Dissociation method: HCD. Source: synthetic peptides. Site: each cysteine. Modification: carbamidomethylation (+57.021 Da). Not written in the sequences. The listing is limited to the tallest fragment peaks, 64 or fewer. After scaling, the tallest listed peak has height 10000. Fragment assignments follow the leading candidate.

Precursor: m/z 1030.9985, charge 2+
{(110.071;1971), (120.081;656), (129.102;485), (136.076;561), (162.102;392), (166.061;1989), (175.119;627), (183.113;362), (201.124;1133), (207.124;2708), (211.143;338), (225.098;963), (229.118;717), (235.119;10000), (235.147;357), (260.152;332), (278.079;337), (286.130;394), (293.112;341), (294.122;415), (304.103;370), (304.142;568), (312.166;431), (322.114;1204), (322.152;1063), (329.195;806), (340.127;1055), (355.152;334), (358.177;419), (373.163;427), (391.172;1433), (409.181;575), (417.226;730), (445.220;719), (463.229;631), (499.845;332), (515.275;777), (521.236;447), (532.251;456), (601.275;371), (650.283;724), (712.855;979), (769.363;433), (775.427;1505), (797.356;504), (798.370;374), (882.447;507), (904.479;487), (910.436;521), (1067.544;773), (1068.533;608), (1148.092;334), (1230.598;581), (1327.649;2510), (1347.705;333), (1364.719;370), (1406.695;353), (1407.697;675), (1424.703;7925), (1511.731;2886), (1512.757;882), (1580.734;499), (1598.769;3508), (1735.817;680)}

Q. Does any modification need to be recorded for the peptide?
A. Negative.

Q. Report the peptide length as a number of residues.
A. 17 residues long.

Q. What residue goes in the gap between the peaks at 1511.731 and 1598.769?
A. The two peaks differ by 87.038; this matches serine (S), residue mass 87.032.

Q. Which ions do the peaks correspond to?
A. y1 +R at 175.119 | y3 +GP at 329.195 | y4 +W at 515.275 | y6 +FL at 775.427 | y7 +E at 904.479 | y8 +Y at 1067.544 | y9 +Y at 1230.598 | y10 +P at 1327.649 | y11 +P at 1424.703 | y11^2 at 712.855 | y12 +S at 1511.731 | y13 +S at 1598.769 | y14 +H at 1735.817 | b2 +EV at 229.118 | b4 +PH at 463.229 | y3-NH3 at 312.166 | y11-H2O at 1406.695 | b4-H2O at 445.220 | b5-H2O at 532.251 | a2 at 201.124 | int(PH-CO) at 207.124 | int(HS) at 225.098 | int(PH) at 235.119 | int(YE) at 293.112 | int(PHS-H2O) at 304.142 | int(PHS) at 322.152 | int(PPY) at 358.177 | int(PHSS) at 409.181 | int(PPYYE) at 650.283 | int(PPYYEF) at 797.356 | imm. H at 110.071 | imm. F at 120.081 | imm. Y at 136.076

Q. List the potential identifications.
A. EVPHSSPPYYEFLWGPR
Confidence in the match: 0.99
Also possible: -

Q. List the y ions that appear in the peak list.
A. y1, y3, y4, y6, y7, y8, y9, y10, y11, y12, y13 and y14.

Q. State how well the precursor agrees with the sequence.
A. The mass error is +1.6 ppm, as the calculated m/z is 1030.9969.